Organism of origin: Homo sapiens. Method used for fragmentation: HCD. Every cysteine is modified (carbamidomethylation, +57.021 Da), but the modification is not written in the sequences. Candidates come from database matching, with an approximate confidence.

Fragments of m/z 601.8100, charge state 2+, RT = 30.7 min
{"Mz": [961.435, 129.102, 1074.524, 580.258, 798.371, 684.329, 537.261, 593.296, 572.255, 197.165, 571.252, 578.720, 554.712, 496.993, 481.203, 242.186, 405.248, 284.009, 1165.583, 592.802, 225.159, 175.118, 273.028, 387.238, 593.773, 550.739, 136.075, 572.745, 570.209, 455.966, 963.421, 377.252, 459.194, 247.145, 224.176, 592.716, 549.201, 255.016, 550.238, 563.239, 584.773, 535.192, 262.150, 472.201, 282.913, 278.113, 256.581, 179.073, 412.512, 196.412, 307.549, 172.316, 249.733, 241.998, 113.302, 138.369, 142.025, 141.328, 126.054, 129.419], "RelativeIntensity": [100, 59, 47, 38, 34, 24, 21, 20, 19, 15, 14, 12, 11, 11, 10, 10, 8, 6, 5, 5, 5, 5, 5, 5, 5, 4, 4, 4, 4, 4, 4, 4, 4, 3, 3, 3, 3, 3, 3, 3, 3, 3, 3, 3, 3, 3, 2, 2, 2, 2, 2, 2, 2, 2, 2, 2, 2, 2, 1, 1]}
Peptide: KLYNFSTSSR
Posterior probability: 99%
Modifications: none
Error: -3.1 ppm
Explained intensity: 51%
Bonds covered: 7 of 9
Neutral mass: 1201.605 Da
Order not shown by the fragments: S6-S8
Fragment matches: 136.075 -> imm Y | 175.118 -> y1 | 224.176 -> b2-H2O | 225.159 -> b2-NH3 | 242.186 -> b2 | 262.150 -> y2 | 278.113 -> internal YN | 377.252 -> a3 | 387.238 -> b3-H2O | 405.248 -> b3 | 537.261 -> y5 | 592.802 -> prec-H2O 2+ | 593.296 -> prec-NH3 2+ | 684.329 -> y6 | 798.371 -> y7 | 961.435 -> y8 | 1074.524 -> y9